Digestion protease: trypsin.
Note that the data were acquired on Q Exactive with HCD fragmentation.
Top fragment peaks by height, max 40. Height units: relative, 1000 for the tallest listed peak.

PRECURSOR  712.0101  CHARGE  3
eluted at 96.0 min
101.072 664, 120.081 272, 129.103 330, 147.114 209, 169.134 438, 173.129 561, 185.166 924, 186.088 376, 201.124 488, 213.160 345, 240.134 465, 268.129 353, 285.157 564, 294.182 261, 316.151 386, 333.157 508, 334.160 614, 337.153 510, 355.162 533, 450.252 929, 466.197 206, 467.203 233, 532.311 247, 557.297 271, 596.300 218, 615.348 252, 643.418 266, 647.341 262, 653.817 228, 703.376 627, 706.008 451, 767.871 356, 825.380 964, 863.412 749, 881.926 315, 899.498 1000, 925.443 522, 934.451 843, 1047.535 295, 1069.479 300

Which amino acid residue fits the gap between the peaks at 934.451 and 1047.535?
The difference is 113.084, which corresponds to leucine or isoleucine (L/I), residue mass 113.084.

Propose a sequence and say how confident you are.
QGVSLDLDDGSLASEDQKEK - near certain, 99%

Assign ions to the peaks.
101.072 (a1+), 129.103 (y1-H2O+), 147.114 (y1+), 173.129 (SL-CO internal), 186.088 (b2+), 201.124 (SL internal), 268.129 (b3-NH3+), 285.157 (b3+), 316.151 (SLD internal), 355.162 (b4-NH3+), 532.311 (y4+), 596.300 (y11++), 647.341 (y5+), 653.817 (y12++), 706.008 (parent-H2O+++), 767.871 (y14++), 825.380 (y15++), 863.412 (y7+), 881.926 (y16++), 925.443 (y17++), 934.451 (y8+), 1047.535 (y9+), 1069.479 (b11-H2O+)